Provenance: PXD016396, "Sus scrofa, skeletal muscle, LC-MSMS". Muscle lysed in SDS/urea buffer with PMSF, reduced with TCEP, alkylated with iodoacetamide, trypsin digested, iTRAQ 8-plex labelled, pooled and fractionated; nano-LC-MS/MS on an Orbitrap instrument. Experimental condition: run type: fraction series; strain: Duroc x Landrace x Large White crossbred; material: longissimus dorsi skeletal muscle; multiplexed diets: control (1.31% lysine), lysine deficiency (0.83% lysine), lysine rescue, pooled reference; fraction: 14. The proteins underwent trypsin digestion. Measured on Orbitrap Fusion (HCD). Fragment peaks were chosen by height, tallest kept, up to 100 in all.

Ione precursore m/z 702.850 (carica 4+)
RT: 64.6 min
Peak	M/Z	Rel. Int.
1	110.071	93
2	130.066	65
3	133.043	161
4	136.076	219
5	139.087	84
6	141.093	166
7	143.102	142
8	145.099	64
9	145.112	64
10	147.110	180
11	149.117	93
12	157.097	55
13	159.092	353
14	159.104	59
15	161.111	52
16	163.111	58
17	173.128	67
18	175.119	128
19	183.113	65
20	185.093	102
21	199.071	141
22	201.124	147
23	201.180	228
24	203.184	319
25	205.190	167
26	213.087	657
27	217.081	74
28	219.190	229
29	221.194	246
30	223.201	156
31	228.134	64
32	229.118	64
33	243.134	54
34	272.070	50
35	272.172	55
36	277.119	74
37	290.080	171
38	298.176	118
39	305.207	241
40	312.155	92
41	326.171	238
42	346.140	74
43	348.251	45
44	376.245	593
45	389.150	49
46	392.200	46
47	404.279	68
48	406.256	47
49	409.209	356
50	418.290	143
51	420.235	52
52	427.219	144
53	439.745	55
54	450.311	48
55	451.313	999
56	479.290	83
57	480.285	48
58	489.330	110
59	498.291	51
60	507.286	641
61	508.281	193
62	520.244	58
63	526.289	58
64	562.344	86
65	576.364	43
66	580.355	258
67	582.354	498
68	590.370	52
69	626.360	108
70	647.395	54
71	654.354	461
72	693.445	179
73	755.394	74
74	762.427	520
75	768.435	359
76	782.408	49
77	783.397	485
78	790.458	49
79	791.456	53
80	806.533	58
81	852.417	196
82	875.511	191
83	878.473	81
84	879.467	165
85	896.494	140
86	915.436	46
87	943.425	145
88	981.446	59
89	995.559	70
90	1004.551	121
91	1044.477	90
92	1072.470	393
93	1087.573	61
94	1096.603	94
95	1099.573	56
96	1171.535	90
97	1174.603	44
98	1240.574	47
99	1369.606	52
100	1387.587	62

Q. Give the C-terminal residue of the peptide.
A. K, that is, lysine.

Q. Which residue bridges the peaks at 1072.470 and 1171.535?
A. Observed difference: 99.065. Matching residue: valine (V). Residue mass: 99.068.

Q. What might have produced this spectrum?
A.
1. (itraq8)-AMFEC(cam)EVSEPDITVQWMK(itraq8), probability 99%

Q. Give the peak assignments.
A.
451.313 y1
507.286 b2
376.245 b1
582.354 y2
783.397 b4
654.354 b3
1072.470 b6
768.435 y3
159.092 Imm-W
326.171 int(PDI)
879.467 y4-NH3
133.043 Imm-C(cam)
943.425 b5
427.219 int(PDIT)
896.494 y4
626.360 a3
1096.603 y6
1044.477 a6
1171.535 b7
479.290 a2
995.559 y5
1369.606 b9-H2O
1240.574 b8-H2O
915.436 a5
348.251 a1

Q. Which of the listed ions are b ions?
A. b1, b2, b3, b4, b5, b6 and b7.

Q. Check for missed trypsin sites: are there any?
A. Missed cleavages: none.